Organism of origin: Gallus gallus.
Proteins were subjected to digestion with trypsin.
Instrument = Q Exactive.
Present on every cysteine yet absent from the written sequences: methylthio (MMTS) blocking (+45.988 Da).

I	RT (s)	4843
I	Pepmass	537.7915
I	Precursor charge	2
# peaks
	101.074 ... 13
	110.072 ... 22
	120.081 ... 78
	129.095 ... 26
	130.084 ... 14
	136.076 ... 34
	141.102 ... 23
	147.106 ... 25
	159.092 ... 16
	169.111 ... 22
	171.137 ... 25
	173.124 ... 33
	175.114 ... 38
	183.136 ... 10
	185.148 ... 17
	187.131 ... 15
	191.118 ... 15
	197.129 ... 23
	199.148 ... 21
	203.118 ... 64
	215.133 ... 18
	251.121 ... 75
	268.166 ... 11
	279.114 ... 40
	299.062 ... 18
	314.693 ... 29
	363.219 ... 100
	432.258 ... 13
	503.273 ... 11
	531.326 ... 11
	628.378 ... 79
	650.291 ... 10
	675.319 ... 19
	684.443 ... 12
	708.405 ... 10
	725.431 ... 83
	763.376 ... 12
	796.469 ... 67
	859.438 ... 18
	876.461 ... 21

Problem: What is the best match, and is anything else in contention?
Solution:
1) FMAPPVSGLR (99%)

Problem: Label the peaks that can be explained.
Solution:
F immonium	120.081
int. PV	197.129
a2	251.121
b2	279.114
y6++	314.693
y7++	363.219
y4	432.258
y5	531.326
y6	628.378
y7-NH3	708.405
y7	725.431
y8	796.469

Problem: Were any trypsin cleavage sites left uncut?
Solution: None present.

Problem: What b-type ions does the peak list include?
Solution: b2.

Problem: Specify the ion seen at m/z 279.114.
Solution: m/z 279.114 is labelled b2, which refers to the first 2 residues (FM), charge 1+.

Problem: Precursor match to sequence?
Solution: Referenced to the computed m/z of 537.7919, the error is -0.7 ppm.